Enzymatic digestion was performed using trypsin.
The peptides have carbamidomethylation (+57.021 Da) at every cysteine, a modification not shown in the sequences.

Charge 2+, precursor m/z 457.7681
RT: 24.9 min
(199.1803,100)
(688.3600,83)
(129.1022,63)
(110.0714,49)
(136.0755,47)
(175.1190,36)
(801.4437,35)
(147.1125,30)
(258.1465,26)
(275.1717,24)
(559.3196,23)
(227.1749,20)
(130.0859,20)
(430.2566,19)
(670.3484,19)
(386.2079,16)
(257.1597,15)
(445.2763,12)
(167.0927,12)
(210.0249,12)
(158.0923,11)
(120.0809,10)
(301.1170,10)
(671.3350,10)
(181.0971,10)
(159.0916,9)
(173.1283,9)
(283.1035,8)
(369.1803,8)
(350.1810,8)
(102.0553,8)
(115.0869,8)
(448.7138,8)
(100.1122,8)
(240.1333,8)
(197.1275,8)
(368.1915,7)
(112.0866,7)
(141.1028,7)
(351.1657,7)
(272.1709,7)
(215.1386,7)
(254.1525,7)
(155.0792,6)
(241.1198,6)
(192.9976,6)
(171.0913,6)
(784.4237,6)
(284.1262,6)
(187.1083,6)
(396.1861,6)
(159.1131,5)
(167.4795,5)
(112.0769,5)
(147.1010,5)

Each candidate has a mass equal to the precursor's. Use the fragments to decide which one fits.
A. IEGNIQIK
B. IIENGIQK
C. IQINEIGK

B, namely IIENGIQK. Looking at matched b and y ions, we get 2 for A, 7 for B and 2 for C.

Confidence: 99%
Peaks accounted for:
| m/z | ion |
|---|---|
| 102.0553 | E immonium |
| 129.1022 | y1-18 |
| 130.0859 | y1-17 |
| 147.1125 | y1 |
| 199.1803 | a2 |
| 227.1749 | b2 |
| 257.1597 | y2-18 |
| 258.1465 | y2-17 |
| 275.1717 | y2 |
| 445.2763 | y4 |
| 559.3196 | y5 |
| 670.3484 | y6-18 |
| 671.3350 | y6-17 |
| 688.3600 | y6 |
| 784.4237 | y7-17 |
| 801.4437 | y7 |